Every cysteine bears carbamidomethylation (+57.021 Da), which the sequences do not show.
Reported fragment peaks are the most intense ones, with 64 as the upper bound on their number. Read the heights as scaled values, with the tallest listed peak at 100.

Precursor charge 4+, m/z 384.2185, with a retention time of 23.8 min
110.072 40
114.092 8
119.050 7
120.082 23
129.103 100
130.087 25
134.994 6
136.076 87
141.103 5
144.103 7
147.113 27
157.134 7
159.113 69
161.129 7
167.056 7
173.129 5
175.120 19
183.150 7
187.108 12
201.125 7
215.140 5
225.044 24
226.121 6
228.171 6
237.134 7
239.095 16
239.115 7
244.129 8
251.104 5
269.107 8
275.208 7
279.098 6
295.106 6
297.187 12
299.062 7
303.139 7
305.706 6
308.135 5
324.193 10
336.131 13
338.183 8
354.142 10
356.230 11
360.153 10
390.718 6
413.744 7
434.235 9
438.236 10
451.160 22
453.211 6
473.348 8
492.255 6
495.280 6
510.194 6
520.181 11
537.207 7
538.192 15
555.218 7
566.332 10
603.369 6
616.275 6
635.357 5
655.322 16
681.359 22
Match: MKVSVYDTHVVKK (near certain)
Modifications: none
Precursor mass error: +4.2 ppm
Matched intensity: 41%
Peak identities: y1 = 147.113, y2 = 275.208, y4 = 473.348, y5(2+) = 305.706, y6(2+) = 356.230, y7(2+) = 413.744, y8(2+) = 495.280, y1-H2O = 129.103, y1-NH3 = 130.087, internal DTH-H2O = 336.131, internal THV = 338.183, internal DTH = 354.142, internal DTHV = 453.211, imm H = 110.072, imm Y = 136.076

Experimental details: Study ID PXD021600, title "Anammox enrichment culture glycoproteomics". Organisms in this study: Candidatus Kuenenia stuttgartensis and Candidatus Brocadia sapporoensis. Conditions of this sample: material: enrichment culture biomass. The protease here was trypsin. Acquisition: HCD on Q Exactive.